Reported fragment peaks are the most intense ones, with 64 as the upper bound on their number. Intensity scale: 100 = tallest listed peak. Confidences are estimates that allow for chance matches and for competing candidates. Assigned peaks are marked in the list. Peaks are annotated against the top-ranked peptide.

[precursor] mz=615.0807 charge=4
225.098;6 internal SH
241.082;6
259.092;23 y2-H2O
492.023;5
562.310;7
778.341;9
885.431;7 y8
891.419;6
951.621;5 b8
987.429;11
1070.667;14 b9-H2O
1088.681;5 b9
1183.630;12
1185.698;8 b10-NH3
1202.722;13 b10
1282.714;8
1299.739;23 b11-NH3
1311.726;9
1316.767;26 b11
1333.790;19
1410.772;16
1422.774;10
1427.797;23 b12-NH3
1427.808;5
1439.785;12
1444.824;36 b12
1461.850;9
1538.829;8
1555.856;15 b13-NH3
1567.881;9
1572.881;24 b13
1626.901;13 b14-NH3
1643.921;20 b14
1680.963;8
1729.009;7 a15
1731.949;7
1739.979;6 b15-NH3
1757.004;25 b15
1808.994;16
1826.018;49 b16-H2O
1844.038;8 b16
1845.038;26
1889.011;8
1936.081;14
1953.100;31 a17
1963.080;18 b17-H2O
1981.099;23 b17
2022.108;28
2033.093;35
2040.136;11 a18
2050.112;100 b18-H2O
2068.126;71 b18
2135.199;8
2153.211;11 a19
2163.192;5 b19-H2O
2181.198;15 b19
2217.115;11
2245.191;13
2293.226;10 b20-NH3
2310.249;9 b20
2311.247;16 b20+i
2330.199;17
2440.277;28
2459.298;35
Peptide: RVLARINKHNNQQALSHSIEE
Posterior probability: 99%
Other candidates: nothing close
PTMs: none
Chemical formula: C103H173N37O33
Monoisotopic mass: 2456.2997 Da
Precursor error: -2.4 ppm
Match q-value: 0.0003
Protein: E3 ubiquitin-protein ligase RING2 (RNF2, Q99496)
Precursor neutral mass: 2456.294 Da
Order taken from the database: R1-K8

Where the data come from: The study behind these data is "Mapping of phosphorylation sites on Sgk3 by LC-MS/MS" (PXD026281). Sample organism: Homo sapiens. The study maps phosphorylation sites on recombinant human Sgk3 kinase purified from two expression hosts, insect Sf9 cells and human HEK 293T cells, to check stimulation loop, turn motif and hydrophobic motif phosphorylation. Each purified protein was digested with GluC and analysed by LC-MS/MS. Experimental condition: strain: HEK 293T cells (expression host); material: purified recombinant Sgk3 protein; extract: GluC digest. Digest: Glu-C. Measured on Q Exactive. Fragments with a clear isotope pattern were recalculated as singly charged ions.